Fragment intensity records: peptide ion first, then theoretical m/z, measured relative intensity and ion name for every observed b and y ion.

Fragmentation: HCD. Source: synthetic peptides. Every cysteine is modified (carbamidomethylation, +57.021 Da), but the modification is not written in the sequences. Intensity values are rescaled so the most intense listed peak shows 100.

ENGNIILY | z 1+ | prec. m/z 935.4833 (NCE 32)
m=244.093 h=11 b_2
m=295.165 h=12 y_2
m=415.157 h=26 b_4
m=528.241 h=100 b_5
m=641.325 h=52 b_6
m=754.409 h=16 b_7

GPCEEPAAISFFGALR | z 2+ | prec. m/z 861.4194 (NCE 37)
m=155.081 h=17 b_2
m=175.119 h=13 y_1
m=288.203 h=2 y_2
m=315.112 h=25 b_3
m=359.240 h=1 y_3
m=416.262 h=5 y_4
m=444.155 h=8 b_4
m=563.330 h=5 y_5
m=573.197 h=4 b_5
m=710.398 h=5 y_6
m=797.430 h=19 y_7
m=910.515 h=11 y_8
m=981.552 h=11 y_9
m=1052.589 h=8 y_10
m=1149.641 h=100 y_11
m=1278.684 h=13 y_12
m=1407.727 h=9 y_13
m=1567.757 h=5 y_14

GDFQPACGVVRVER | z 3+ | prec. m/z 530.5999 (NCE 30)
m=175.119 h=3 y_1
m=320.124 h=4 b_3
m=407.748 h=1 y_7(2+)
m=487.764 h=2 y_8(2+)
m=523.282 h=5 y_9(2+)
m=571.809 h=100 y_10(2+)
m=635.838 h=7 y_11(2+)
m=709.372 h=3 y_12(2+)

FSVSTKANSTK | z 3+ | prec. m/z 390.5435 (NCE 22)
m=147.113 h=3 y_1
m=235.108 h=16 b_2
m=324.687 h=2 y_6(2+)
m=375.211 h=7 y_7(2+)
m=418.727 h=44 y_8(2+)
m=449.235 h=2 y_4
m=468.261 h=70 y_9(2+)
m=511.777 h=100 y_10(2+)
m=520.273 h=6 y_5
m=648.367 h=3 y_6
m=749.415 h=3 y_7
m=836.447 h=8 y_8